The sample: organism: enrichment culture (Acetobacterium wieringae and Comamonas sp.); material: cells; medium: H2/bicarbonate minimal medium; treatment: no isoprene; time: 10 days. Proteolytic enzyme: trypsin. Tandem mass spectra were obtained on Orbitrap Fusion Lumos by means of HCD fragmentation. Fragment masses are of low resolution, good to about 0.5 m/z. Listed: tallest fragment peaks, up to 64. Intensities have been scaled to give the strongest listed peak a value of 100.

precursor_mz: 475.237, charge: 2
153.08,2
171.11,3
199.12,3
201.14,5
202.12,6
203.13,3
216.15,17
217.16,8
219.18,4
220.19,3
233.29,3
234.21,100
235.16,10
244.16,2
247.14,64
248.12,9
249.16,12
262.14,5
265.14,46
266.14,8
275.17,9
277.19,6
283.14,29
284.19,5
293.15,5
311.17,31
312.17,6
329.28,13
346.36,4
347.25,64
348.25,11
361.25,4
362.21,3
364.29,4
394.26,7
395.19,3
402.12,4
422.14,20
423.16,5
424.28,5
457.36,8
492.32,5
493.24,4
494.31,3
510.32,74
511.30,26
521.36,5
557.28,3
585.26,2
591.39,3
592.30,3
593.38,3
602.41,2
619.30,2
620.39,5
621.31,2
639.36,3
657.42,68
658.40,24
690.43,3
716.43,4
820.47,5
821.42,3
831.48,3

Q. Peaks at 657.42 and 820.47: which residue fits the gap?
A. Gap: 163.05 | Match: tyrosine (Y) | Residue mass: 163.06

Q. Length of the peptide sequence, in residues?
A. Number of residues: 7.

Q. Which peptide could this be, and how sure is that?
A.
#1 EYFYISK [99%]

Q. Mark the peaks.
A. 234.21 y2 +SK, 347.25 y3 +I, 510.32 y4 +Y, 657.42 y5 +F, 820.47 y6 +Y, 293.15 b2 +EY, 716.43 b5 +FYI, 216.15 y2-H2O, 492.32 y4-H2O, 639.36 y5-H2O, 275.17 b2-H2O, 422.14 b3-H2O, 585.26 b4-H2O, 265.14 a2, 329.28 y3-H2O or y5 2+, 423.16 b3-H2O iso1, 511.30 y4 iso1, 658.40 y5 iso1, 821.42 y6 iso1

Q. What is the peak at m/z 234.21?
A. The identity of the m/z 234.21 peak is y2: the last 2 residues (SK), charge 1+.

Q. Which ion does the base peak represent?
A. m/z 234.21 = y2; the last 2 residues (SK), charge 1+.

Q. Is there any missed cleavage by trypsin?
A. No.

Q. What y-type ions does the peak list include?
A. y2, y3, y4, y5 and y6.